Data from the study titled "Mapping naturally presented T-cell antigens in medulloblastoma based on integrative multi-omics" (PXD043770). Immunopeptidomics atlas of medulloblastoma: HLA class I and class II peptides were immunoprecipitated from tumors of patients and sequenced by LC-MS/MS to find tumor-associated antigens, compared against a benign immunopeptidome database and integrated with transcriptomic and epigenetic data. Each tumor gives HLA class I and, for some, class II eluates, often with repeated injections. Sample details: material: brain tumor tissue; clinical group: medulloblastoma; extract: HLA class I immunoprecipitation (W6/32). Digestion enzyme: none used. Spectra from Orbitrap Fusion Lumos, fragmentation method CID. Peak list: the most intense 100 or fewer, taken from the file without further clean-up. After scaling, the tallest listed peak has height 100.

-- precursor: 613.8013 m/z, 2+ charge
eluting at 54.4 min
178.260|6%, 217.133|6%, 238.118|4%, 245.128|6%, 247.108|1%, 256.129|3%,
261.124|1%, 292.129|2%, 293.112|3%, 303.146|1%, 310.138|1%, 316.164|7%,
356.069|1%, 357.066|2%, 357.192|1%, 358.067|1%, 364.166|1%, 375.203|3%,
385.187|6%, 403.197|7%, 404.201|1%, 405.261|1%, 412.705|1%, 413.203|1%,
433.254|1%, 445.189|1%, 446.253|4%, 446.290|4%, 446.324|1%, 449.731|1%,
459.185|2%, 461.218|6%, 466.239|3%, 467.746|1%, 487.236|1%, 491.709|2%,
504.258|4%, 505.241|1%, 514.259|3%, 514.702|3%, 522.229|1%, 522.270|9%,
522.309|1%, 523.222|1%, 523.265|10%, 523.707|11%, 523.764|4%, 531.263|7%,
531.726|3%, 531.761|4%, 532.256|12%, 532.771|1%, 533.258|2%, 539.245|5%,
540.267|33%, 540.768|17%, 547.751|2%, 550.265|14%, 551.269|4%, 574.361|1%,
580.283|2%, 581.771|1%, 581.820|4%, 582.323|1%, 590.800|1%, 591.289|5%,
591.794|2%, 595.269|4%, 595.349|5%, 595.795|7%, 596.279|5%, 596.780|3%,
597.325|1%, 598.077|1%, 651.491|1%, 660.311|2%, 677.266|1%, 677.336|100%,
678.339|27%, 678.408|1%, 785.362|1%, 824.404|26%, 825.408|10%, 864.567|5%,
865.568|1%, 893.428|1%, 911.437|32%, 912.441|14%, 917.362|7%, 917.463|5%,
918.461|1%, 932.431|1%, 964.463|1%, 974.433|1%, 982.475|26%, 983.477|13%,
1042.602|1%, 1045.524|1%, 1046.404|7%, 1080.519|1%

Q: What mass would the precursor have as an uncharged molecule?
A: By the relation M = (m/z − 1.00728) × 2, M is 1225.588 Da.

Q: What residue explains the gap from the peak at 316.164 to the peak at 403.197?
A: With a residue mass of 87.032, serine (S) matches the gap of 87.033.

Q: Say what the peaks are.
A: 310.14 = y2+ | 466.24 = y3+ | 580.28 = y4+ | 677.34 = y5+ | 824.40 = y6+ | 412.71 = y6++ | 911.44 = y7+ | 982.48 = y8+ | 540.27 = y9++ | 245.13 = b2+ | 316.16 = b3+ | 403.20 = b4+ | 550.27 = b5+ | 917.46 = b8+ | 1045.52 = b9+ | 523.27 = b9++ | 292.13 = y2-H2O+ | 293.11 = y2-NH3+ | 660.31 = y5-NH3+ | 893.43 = y7-H2O+ | 964.46 = y8-H2O+ | 531.26 = y9-H2O++ | 385.19 = b4-H2O+ | 532.26 = b5-H2O+ | 514.26 = b9-H2O++ | 217.13 = a2+ | 375.20 = a4+ | 522.27 = a5+ | 238.12 = int. PAS-H2O | 256.13 = int. PAS | 404.20 = b4+ 13C | 413.20 = y6++ 13C | 523.76 = b9++ 13C | 531.76 = y9-H2O++ 13C | 533.26 = b5-H2O+ 13C | 540.77 = y9++ 13C | 551.27 = b5+ 13C | 678.34 = y5+ 13C | 825.41 = y6+ 13C | 912.44 = y7+ 13C | 918.46 = b8+ 13C | 983.48 = y8+ 13C

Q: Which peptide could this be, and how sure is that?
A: FPASFPNRQY
Assignment confidence: 99%

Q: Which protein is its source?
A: Signal peptide peptidase (HM13, Q8TCT9), residues 129 to 138.

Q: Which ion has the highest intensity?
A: The identity of the m/z 677.336 peak is y5+: the last 5 residues (PNRQY), charge 1+.

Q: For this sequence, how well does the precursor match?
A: Calc. m/z 613.8013, error 0.0 ppm.